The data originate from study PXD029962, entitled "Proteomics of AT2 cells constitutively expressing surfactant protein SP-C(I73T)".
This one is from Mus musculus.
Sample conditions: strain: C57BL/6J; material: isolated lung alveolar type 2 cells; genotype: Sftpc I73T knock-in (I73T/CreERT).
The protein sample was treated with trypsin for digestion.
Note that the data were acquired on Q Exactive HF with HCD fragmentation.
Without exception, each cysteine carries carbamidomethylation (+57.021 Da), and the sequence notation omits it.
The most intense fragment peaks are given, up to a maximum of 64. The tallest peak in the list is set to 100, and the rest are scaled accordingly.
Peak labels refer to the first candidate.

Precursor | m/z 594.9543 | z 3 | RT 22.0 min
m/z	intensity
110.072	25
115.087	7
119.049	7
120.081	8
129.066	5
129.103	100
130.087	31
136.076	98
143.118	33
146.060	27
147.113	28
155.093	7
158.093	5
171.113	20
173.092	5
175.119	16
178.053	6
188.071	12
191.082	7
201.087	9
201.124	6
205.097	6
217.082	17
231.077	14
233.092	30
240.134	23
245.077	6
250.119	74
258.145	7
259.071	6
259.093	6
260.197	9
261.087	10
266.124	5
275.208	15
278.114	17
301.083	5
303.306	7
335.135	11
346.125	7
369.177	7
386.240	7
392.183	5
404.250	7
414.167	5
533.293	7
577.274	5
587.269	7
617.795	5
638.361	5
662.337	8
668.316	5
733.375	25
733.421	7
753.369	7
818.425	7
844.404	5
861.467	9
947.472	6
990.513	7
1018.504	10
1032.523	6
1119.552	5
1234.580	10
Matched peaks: 147.11 is y1 | 275.21 is y2 | 404.25 is y3 | 533.29 is y4 | 662.34 is y5 | 733.38 is y6 | 861.47 is y7 | 990.51 is y8 | 1119.55 is y9 | 1234.58 is y10 | 617.80 is y10 2+ | 668.32 is y11 2+ | 753.37 is y13 2+ | 278.11 is b2 | 335.14 is b3 | 129.10 is y1-H2O | 130.09 is y1-NH3 | 386.24 is y3-H2O | 258.15 is y4-H2O 2+ | 261.09 is b2-NH3 | 250.12 is a2 | 143.12 is internal GL-CO | 171.11 is internal GL | 173.09 is internal AE-CO | 201.09 is internal AE | 217.08 is internal TD | 245.08 is internal DE | 259.09 is internal EE | 346.13 is internal TDE | 136.08 is immonium Y
Best hit: NYGLTDEEKAEEEKK
Estimated confidence: 99%
Modified residues: none | Formula: C75H119N19O31 | Theoretical neutral mass: 1781.8319 Da | Error: +5.1 ppm | Explained intensity: 65% | Cleavages seen: 13 of 14 | Protein's organism: Mus musculus | Stretches of unproven order: N1-Y2